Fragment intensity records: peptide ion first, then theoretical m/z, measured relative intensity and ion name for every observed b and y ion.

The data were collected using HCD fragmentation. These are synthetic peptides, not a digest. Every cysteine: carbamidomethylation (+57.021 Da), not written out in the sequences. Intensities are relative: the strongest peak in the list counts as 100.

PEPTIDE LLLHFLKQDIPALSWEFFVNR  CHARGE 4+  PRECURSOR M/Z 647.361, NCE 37
175.119 : 27.3 y1
227.175 : 35.5 b2
268.153 : 6.2 y4^2
289.162 : 22.3 y2
340.259 : 15.1 b3
341.687 : 5.7 y5^2
388.230 : 47.0 y3
535.299 : 71.7 y4
611.371 : 8.0 b10^2
624.387 : 8.4 b5
659.898 : 5.5 b11^2
682.367 : 100.0 y5
695.416 : 16.5 b12^2
737.471 : 16.3 b6
795.474 : 6.0 b14^2
811.410 : 39.0 y6
997.489 : 6.0 y7
1221.735 : 10.0 b10

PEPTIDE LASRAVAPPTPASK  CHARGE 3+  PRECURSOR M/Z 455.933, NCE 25
147.113 : 1.2 y1
185.128 : 6.1 b2
201.621 : 1.8 y4^2
234.145 : 2.6 y2
250.153 : 0.7 b5^2
299.687 : 7.6 b6^2
300.671 : 3.2 y6^2
305.182 : 0.8 y3
335.206 : 9.3 b7^2
349.198 : 98.9 y7^2
383.732 : 13.9 b8^2
384.716 : 2.4 y8^2
402.235 : 19.8 y4
428.262 : 1.2 b4
432.259 : 1.7 b9^2
482.782 : 2.1 b10^2
499.299 : 3.9 b5
503.282 : 5.5 y5
591.336 : 23.8 y12^2
598.367 : 20.2 b6
600.335 : 54.5 y6
626.854 : 21.7 y13^2
669.404 : 100.0 b7
697.388 : 36.8 y7
766.457 : 0.3 b8
768.425 : 4.2 y8
964.557 : 0.8 b10

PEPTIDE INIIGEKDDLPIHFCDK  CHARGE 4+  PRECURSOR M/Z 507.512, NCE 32
147.113 : 63.8 y1
228.134 : 100.0 b2
262.140 : 7.4 y2
341.218 : 18.3 b3
353.652 : 41.6 y5^2
422.170 : 18.7 y3
458.721 : 43.4 y7^2
499.761 : 13.5 b9^2
515.263 : 47.9 y8^2
525.249 : 56.1 y13^3
562.943 : 57.4 y14^3
569.239 : 51.3 y4
572.776 : 8.7 y9^2
600.638 : 30.3 y15^3
627.645 : 3.5 b16^3
630.290 : 21.1 y10^2
638.652 : 26.8 y16^3
694.337 : 22.3 y11^2
706.298 : 50.7 y5
787.369 : 61.7 y13^2
803.435 : 6.6 b14^2
819.382 : 12.3 y6
843.911 : 50.2 y14^2
916.435 : 48.3 y7
998.515 : 9.9 b9
1029.519 : 3.9 y8
1144.546 : 3.7 y9
1208.652 : 3.4 b11

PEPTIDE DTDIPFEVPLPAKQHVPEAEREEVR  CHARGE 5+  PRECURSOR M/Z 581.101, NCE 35
175.119 : 13.5 y1
217.082 : 16.3 b2
274.187 : 22.7 y2
332.109 : 46.4 b3
344.690 : 3.3 y5^2
372.188 : 3.0 y9^3
403.230 : 1.2 y3
444.730 : 9.0 y7^2
445.193 : 4.1 b4
450.897 : 1.4 y11^3
493.583 : 0.8 y12^3
509.252 : 1.3 y8^2
532.273 : 0.8 y4
536.281 : 9.3 y13^3
542.246 : 2.2 b5
557.778 : 29.6 y9^2
559.960 : 7.3 y14^3
563.626 : 0.6 b15^3
592.311 : 100.0 y15^3
607.312 : 8.7 y10^2
630.006 : 7.1 y16^3
662.357 : 26.5 y17^3
675.842 : 17.6 y11^2
688.374 : 1.1 y5
689.314 : 0.9 b6
695.380 : 6.2 y18^3
738.394 : 3.3 y19^3
739.871 : 12.1 y12^2
787.417 : 3.3 y20^3
803.918 : 5.3 y13^2
818.357 : 1.9 b7
819.768 : 0.6 y21^3
839.437 : 4.3 y14^2
857.462 : 0.8 y22^3
887.963 : 33.0 y15^2
888.453 : 31.5 y7
917.425 : 0.6 b8
944.505 : 2.4 y16^2
993.032 : 10.1 y17^2
1042.566 : 1.0 y18^2
1114.549 : 1.1 y9

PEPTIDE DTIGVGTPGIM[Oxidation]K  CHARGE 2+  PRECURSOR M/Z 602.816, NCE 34
147.113 : 11.4 y1
217.082 : 43.4 b2
294.148 : 28.3 y2
330.166 : 9.3 b3
387.187 : 49.1 b4
407.232 : 4.7 y3
438.236 : 0.7 y9^2
464.254 : 5.2 y4
486.256 : 5.0 b5
494.778 : 1.9 y10^2
561.307 : 100.0 y5
644.325 : 3.1 b7
662.354 : 10.2 y6
719.376 : 62.4 y7
818.444 : 11.4 y8
875.466 : 51.2 y9
988.550 : 3.9 y10